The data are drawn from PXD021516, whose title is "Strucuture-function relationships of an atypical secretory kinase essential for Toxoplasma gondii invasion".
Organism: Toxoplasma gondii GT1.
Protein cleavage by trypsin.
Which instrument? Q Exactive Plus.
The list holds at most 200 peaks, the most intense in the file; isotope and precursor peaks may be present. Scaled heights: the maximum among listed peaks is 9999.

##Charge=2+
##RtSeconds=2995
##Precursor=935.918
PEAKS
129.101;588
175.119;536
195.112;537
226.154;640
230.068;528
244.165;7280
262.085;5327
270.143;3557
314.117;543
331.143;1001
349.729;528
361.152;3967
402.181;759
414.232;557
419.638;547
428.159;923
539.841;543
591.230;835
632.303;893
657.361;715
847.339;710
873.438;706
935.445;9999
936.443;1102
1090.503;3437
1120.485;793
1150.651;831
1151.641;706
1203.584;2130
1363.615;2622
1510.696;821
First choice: TC(cam)VFC(cam)LGC(cam)LQC(cam)IDPK
Certainty: 99%
Close rivals: none in contention
Share of listed intensity explained: 55%; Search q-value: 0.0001; Protein match: RNA helicase (TGGT1_256770, A0A125YSV5); Neutral mass: 1869.821 Da
Annotation: 129.10 (y1-18) | 226.15 (y2-18) | 244.17 (y2) | 262.09 (b2) | 331.14 (int C(cam)LG) | 361.15 (b3) | 402.18 (int C(cam)LQ) | 632.30 (y5) | 873.44 (y7) | 1090.50 (y9) | 1203.58 (y10) | 1363.62 (y11) | 1510.70 (y12)